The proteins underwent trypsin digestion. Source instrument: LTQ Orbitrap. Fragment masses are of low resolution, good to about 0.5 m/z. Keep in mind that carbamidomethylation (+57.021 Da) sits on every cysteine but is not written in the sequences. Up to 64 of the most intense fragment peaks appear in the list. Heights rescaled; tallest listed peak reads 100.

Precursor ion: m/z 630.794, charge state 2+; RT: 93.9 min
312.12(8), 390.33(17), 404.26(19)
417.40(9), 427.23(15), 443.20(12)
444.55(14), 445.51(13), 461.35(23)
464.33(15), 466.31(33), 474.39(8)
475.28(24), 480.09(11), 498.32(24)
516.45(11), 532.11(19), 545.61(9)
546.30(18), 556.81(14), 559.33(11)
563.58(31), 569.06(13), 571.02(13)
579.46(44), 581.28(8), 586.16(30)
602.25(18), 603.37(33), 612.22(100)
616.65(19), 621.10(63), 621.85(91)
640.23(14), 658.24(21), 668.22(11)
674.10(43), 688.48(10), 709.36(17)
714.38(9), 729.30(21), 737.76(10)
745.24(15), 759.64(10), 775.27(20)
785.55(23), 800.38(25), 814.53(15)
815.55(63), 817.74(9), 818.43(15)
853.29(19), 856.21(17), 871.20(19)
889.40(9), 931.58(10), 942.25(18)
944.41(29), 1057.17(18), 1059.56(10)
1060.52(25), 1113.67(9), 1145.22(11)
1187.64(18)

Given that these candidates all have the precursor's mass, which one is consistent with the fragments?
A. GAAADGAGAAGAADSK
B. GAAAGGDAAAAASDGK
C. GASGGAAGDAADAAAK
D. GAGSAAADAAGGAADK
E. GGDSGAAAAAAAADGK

E. A count of matched b and y ions gives 4 for A, 4 for B, 5 for C, 5 for D and 17 for E.

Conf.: confident
Ion assignments:
ion	m/z
y4	390.33
b6-H2O	427.23
y5-H2O	443.20
y5	461.35
y13++ or b7	516.45
y6	532.11
y15++	602.25
y7	603.37
p-H2O++	621.85
b9-H2O	640.23
b9	658.24
y8	674.10
b10	729.30
y9	745.24
b11	800.38
b12-H2O	853.29
b12	871.20
b13	942.25
y12	944.41